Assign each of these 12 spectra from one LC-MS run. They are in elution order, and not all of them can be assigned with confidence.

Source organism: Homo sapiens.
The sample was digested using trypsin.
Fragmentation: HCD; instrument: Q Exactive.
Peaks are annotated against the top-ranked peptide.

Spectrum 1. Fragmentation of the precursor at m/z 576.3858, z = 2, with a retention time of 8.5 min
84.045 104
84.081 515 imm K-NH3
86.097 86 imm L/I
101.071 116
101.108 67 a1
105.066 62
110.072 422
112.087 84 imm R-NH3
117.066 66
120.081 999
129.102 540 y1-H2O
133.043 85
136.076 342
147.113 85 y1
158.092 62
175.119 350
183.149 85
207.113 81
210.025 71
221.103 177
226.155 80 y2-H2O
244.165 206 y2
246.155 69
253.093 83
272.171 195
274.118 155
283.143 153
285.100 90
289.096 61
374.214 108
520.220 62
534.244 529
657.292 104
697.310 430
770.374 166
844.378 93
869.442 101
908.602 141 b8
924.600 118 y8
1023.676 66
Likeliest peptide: KVLVRPSKPK (0.85); anything else (0.15)
Mods: none; Calculated monoisotopic mass: 1150.7550 Da; Error: +1.8 ppm; Backbone bonds with an ion: 3 of 9; Observed mass: 1150.757 Da; Order not fixed by the main ion series: K1-V2, L3-K8

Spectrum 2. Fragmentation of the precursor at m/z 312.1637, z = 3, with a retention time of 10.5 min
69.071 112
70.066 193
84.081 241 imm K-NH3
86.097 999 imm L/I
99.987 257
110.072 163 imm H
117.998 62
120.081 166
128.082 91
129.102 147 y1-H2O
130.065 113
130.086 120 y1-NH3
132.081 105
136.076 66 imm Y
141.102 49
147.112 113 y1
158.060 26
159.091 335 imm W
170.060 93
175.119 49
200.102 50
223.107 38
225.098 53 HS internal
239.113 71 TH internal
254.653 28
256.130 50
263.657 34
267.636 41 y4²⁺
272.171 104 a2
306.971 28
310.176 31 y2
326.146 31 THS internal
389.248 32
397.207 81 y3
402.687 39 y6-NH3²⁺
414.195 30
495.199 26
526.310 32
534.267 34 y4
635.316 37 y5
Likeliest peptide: IWTHSYK (0.95)
Mods: none; Calculated monoisotopic mass: 933.4709 Da; Error: -1.7 ppm; Backbone bonds with an ion: 5 of 6; Observed mass: 933.469 Da; Order not fixed by the main ion series: I1-W2

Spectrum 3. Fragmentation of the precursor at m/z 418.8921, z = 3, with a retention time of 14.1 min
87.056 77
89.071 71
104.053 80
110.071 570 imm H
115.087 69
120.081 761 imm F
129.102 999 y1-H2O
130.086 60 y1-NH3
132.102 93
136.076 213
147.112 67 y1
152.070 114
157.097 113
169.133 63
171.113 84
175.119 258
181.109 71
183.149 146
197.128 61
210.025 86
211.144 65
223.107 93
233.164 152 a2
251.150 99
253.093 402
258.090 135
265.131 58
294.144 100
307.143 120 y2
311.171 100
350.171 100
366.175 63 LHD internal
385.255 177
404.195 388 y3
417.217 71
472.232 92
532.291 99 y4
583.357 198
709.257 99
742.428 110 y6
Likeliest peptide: FLHDPIKPC[Carbamidomethyl]K (0.99)
Mods: carbamidomethylation on C9; Calculated monoisotopic mass: 1253.6591 Da; Error: -3.7 ppm; Backbone bonds with an ion: 5 of 9; Observed mass: 1253.654 Da; Order not fixed by the main ion series: F1-D4, P5-I6

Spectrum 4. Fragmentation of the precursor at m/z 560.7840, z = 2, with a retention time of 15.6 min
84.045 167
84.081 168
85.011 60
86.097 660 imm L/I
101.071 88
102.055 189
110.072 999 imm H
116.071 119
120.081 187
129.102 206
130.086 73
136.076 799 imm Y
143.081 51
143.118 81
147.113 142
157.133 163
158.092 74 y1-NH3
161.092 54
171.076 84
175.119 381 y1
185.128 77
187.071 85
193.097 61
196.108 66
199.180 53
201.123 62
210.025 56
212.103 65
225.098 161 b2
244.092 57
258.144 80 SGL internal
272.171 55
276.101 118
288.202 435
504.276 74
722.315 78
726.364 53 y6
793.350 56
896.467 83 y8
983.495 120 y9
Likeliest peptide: HSGLYVCSVR (0.65); anything else (0.35)
Observed mass: 1119.553 Da

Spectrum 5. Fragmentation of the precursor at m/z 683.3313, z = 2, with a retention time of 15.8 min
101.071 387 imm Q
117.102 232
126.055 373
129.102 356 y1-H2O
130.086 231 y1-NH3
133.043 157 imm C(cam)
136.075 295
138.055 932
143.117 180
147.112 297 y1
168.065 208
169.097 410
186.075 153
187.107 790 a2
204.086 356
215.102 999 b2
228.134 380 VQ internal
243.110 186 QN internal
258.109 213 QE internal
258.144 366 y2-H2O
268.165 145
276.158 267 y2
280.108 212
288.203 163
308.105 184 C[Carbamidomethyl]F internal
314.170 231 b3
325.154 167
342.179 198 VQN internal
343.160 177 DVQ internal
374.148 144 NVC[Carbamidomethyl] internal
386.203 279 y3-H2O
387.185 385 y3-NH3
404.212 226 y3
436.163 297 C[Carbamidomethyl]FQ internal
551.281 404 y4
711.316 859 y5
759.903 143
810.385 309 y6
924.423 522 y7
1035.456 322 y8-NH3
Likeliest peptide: VDVQNVC[Carbamidomethyl]FQEK (0.99)
Mods: carbamidomethylation on C7; Calculated monoisotopic mass: 1364.6395 Da; Error: +6.3 ppm; Backbone bonds with an ion: 9 of 10; Observed mass: 1364.648 Da; Order not fixed by the main ion series: V1-D2

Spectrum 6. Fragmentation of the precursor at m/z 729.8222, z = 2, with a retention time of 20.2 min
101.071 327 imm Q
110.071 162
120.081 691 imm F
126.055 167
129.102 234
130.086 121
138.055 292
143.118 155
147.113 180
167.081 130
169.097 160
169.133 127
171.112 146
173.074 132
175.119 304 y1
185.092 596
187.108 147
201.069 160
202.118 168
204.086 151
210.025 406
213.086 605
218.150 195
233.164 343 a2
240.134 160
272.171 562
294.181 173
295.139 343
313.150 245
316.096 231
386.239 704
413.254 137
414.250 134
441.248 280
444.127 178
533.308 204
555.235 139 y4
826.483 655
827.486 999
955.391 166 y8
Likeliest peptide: FLDQGLDDNYCR (0.55); anything else (0.45)
Observed mass: 1457.630 Da

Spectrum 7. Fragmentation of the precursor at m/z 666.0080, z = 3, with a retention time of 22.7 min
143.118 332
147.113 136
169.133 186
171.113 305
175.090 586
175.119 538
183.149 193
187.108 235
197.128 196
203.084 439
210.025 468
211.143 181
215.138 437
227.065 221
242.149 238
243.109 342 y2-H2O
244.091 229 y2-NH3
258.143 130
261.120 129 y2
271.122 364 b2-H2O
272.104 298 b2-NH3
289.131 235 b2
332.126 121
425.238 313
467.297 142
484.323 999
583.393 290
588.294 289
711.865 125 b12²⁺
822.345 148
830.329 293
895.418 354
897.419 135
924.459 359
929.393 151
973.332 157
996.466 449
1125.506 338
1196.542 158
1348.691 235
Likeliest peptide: C[Carbamidomethyl]KPVNTFVHEPLVDVQN (0.60); anything else (0.40)
Observed mass: 1995.002 Da

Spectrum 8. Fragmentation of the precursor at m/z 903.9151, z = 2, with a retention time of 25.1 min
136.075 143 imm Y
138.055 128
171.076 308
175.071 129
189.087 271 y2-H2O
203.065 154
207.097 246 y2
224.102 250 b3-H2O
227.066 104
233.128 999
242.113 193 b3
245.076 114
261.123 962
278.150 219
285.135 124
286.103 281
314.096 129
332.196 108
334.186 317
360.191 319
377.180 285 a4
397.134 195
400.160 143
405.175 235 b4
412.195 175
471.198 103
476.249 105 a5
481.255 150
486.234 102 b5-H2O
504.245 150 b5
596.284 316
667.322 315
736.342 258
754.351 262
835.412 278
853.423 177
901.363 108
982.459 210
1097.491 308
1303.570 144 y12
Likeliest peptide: GSPYVPVHFDASVEDST (0.85); anything else (0.15)
Mods: none; Calculated monoisotopic mass: 1805.8108 Da; Error: +2.7 ppm; Backbone bonds with an ion: 4 of 16; Observed mass: 1805.816 Da; Order not fixed by the main ion series: G1-P3, P6-D15, S16-T17

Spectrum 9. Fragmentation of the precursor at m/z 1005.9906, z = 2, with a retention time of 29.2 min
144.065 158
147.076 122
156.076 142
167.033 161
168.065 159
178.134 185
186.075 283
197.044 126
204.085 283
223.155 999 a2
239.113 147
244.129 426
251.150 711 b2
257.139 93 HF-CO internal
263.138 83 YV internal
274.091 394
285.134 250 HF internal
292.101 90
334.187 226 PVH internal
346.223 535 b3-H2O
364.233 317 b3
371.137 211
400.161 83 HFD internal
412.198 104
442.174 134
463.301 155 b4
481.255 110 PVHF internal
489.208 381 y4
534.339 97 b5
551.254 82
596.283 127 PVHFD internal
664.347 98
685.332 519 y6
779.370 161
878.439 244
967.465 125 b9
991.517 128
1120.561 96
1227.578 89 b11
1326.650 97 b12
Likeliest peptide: HIIVAC[Carbamidomethyl]EGSPYVPVHFDA (0.90)
Mods: carbamidomethylation on C6; Calculated monoisotopic mass: 2009.9669 Da; Error: -0.1 ppm; Backbone bonds with an ion: 8 of 17; Observed mass: 2009.967 Da; Order not fixed by the main ion series: H1-I2, C6-S9, P10-Y11, P13-V14, H15-A18

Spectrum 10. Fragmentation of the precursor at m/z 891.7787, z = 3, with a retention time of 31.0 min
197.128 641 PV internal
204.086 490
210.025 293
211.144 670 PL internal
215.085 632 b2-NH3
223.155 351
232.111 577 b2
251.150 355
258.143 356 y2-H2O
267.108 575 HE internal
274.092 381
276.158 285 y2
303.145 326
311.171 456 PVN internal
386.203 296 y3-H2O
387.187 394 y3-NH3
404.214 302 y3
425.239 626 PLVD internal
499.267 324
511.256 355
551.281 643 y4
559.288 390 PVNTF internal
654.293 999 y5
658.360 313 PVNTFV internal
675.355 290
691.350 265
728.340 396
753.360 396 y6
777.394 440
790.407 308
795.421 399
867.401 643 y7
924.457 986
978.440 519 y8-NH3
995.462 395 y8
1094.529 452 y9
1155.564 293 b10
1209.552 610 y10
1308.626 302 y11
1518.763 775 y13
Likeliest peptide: CKPVNTFVHEPLVDVQNVCFQEK (0.99)
Mods: none; Calculated monoisotopic mass: 2672.3091 Da; Error: +1.9 ppm; Backbone bonds with an ion: 12 of 22; Observed mass: 2672.314 Da; Order not fixed by the main ion series: C1-K2, P3-E10, P11-L12, E22-K23

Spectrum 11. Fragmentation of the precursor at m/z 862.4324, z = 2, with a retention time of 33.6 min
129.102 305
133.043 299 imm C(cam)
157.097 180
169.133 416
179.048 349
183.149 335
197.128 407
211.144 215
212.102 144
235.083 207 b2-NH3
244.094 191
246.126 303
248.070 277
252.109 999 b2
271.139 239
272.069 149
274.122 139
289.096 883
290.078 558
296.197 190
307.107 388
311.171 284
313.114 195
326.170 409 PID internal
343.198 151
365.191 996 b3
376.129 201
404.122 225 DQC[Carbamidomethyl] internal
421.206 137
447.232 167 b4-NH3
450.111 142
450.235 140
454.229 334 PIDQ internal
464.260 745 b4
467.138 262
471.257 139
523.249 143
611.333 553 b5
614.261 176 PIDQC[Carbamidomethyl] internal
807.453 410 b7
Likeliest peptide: NHIVFPVPIDQC[Carbamidomethyl]IDG (0.75); anything else (0.25)
Observed mass: 1722.850 Da

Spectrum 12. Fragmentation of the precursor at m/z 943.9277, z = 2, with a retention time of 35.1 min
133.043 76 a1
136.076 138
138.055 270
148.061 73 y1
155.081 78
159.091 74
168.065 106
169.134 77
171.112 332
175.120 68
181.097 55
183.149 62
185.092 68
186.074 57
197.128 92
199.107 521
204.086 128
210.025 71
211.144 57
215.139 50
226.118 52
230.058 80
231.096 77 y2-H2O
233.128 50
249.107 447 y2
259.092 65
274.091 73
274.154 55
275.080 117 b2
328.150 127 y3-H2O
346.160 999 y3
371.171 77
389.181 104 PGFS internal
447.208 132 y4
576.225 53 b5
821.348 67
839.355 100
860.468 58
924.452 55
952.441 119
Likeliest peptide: C[Carbamidomethyl]NPGFSSFSEIITTPTE (0.90)
Mods: carbamidomethylation on C1; Calculated monoisotopic mass: 1885.8404 Da; Error: +0.2 ppm; Backbone bonds with an ion: 6 of 16; Observed mass: 1885.841 Da; Order not fixed by the main ion series: C1-N2, P3-F5, S6-T13